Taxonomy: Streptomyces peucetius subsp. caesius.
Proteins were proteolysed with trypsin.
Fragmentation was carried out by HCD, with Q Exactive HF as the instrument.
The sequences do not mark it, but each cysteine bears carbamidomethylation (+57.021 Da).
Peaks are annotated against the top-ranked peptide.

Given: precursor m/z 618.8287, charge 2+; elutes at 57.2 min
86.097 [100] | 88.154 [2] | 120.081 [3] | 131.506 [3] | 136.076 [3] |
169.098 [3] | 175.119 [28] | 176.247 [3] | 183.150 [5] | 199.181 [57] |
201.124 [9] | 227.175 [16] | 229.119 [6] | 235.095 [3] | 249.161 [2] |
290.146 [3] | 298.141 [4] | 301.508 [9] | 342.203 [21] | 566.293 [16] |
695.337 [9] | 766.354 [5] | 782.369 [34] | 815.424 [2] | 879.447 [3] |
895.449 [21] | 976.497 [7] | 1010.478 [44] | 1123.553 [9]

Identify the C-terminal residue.
R, arginine.

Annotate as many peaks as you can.
175.119 = y1+ | 290.146 = y2+ | 566.293 = y4+ | 695.337 = y5+ | 782.369 = y6+ | 895.449 = y7+ | 1010.478 = y8+ | 1123.553 = y9+ | 227.175 = b2+ | 342.203 = b3+ | 199.181 = a2+ | 201.124 = LS internal | 229.119 = LD internal | 86.097 = imm L/I | 136.076 = imm Y

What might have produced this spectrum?
* ILDLSEYLDR, secure

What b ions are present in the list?
b2 and b3.